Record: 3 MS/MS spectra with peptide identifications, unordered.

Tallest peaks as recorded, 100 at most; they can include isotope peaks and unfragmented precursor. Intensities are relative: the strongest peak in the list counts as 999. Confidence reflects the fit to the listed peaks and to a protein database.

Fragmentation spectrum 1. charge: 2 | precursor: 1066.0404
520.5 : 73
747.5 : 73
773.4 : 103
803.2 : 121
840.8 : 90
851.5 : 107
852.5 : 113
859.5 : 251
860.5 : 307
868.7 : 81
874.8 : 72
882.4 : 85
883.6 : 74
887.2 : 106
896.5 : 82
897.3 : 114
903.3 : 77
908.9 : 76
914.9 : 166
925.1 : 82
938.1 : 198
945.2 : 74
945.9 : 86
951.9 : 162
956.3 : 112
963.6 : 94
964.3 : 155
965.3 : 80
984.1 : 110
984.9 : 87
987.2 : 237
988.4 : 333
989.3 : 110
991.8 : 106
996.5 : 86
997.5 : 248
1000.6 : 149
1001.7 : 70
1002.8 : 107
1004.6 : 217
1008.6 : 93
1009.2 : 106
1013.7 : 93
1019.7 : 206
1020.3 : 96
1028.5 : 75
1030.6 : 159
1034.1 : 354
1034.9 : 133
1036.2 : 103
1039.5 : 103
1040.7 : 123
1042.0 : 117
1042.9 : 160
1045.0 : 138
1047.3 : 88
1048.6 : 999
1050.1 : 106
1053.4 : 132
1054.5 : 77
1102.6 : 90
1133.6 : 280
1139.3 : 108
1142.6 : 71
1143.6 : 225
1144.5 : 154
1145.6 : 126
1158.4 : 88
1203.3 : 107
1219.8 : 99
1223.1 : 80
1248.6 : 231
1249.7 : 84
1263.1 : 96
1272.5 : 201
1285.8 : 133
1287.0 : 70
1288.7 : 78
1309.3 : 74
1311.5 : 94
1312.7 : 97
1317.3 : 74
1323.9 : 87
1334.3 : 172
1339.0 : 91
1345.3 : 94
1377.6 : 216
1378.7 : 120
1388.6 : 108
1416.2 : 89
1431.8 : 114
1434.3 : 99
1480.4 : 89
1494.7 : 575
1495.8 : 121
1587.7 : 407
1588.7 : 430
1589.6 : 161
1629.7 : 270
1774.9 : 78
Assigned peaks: 859.5 y7 | 988.4 y8 | 1248.6 y10 | 1377.6 y11 | 1587.7 y13 | 987.2 y16++ | 1143.6 b10 | 1272.5 b11 | 989.3 y8 M+1 | 1144.5 b10 M+1 | 1249.7 y10 M+1 | 1378.7 y11 M+1 | 1588.7 y13 M+1
Candidate peptides:
#1 SAQQEPIEFIEPEILMTR (90%)
Modified residues: none
Error: -0.2 ppm
Species: Ceratopteris richardii

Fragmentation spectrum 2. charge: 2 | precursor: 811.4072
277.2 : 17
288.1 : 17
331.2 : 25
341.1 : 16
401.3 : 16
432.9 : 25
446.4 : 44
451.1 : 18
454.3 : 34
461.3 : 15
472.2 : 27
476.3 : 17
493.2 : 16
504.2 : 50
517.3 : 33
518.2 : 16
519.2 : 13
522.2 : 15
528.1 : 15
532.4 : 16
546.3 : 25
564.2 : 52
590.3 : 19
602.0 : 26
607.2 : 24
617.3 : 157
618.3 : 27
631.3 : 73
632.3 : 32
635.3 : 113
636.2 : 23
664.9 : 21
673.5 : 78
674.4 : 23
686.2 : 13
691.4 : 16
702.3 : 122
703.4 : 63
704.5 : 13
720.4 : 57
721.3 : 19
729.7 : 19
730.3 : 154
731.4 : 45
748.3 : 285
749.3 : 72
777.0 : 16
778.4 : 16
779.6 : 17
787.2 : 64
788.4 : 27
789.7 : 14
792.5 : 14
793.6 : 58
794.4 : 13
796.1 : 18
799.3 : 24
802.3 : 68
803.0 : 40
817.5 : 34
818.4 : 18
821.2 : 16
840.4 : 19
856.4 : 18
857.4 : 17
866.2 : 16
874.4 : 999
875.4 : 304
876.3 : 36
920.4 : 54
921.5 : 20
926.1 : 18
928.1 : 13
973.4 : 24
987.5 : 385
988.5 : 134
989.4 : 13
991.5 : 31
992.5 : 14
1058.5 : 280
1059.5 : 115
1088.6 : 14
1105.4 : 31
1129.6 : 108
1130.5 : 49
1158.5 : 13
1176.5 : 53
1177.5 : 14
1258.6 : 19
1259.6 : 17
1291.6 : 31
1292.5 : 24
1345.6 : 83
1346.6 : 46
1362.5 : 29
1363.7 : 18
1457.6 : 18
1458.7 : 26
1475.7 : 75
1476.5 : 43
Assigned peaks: 331.2 y3 | 446.4 y4 | 517.3 y5 | 631.3 y6 | 702.3 y7 | 817.5 y8 | 874.4 y9 | 987.5 y10 | 1058.5 y11 | 1129.6 y12 | 1345.6 y14 | 564.2 b5 | 635.3 b6 | 748.3 b7 | 920.4 b9 | 991.5 b10 | 1105.4 b11 | 1176.5 b12 | 1291.6 b13 | 1362.5 b14 | 1475.7 b15 | 799.3 y8-H2O | 546.3 b5-H2O | 617.3 b6-H2O | 730.3 b7-H2O | 973.4 b10-H2O | 607.2 a6 | 720.4 a7 | 632.3 y6 M+1 | 636.2 b6 M+1 | 703.4 y7 M+1 | 731.4 b7-H2O M+1 | 749.3 b7 M+1 | 818.4 y8 M+1 | 875.4 y9 M+1 | 921.5 b9 M+1 | 988.5 y10 M+1 | 992.5 b10 M+1 | 1059.5 y11 M+1 | 1130.5 y12 M+1 | 1177.5 b12 M+1 | 1292.5 b13 M+1 | 1346.6 y14 M+1 | 1363.7 b14 M+1 | 1476.5 b15 M+1
Candidate peptides:
#1 YLSEAALGDANADAIK (99%)
Modified residues: none
Error: +0.2 ppm
Species: Ceratopteris richardii

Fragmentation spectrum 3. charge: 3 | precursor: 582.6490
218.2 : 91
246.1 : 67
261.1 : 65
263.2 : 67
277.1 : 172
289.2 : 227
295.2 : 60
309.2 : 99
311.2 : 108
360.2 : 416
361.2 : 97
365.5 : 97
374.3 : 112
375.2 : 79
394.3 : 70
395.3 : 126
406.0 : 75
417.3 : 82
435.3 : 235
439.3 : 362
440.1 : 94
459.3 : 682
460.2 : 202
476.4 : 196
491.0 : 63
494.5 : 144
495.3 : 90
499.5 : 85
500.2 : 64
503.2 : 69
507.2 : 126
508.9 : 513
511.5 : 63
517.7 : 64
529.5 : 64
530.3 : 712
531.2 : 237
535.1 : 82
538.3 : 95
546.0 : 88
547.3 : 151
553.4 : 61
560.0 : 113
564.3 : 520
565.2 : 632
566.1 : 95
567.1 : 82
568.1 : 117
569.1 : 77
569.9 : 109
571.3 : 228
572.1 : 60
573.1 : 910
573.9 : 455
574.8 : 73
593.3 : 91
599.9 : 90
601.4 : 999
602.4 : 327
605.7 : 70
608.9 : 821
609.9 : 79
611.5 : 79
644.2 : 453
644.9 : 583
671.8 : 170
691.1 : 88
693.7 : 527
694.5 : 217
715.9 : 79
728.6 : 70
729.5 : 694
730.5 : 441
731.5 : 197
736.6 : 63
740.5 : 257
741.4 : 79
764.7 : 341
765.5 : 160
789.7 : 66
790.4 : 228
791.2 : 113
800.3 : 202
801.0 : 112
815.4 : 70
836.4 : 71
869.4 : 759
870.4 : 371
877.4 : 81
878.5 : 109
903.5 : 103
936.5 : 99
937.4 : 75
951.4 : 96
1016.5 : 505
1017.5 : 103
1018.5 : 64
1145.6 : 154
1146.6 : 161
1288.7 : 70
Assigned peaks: 218.2 y2 | 289.2 y3 | 360.2 y4 | 459.3 y5 | 530.3 y6 | 601.4 y7 | 877.4 y9 | 439.3 y9++ | 611.5 b6 | 740.5 b7 | 869.4 b8 | 435.3 b8++ | 1016.5 b9 | 508.9 b9++ | 1145.6 b10 | 573.1 b10++ | 608.9 b11++ | 644.2 b12++ | 693.7 b13++ | 729.5 b14++ | 764.7 b15++ | 593.3 b6-H2O | 564.3 b10-H2O++ | 599.9 b11-H2O++ | 361.2 y4 M+1 | 460.2 y5 M+1 | 531.2 y6 M+1 | 602.4 y7 M+1 | 741.4 b7 M+1 | 870.4 b8 M+1 | 1017.5 b9 M+1
Candidate peptides:
#1 VPLTTVEEFEAAVAAAK (99%)
Modified residues: none
Error: +0.3 ppm
Species: Ceratopteris richardii

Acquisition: The sample was sourced from Ceratopteris richardii. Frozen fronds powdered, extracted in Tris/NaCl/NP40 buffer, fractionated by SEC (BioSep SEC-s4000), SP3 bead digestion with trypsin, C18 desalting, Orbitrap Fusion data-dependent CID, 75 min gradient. Protease used: trypsin. Instrument: Orbitrap Fusion. Fragments were measured at unit resolution, so match them within 0.5 m/z.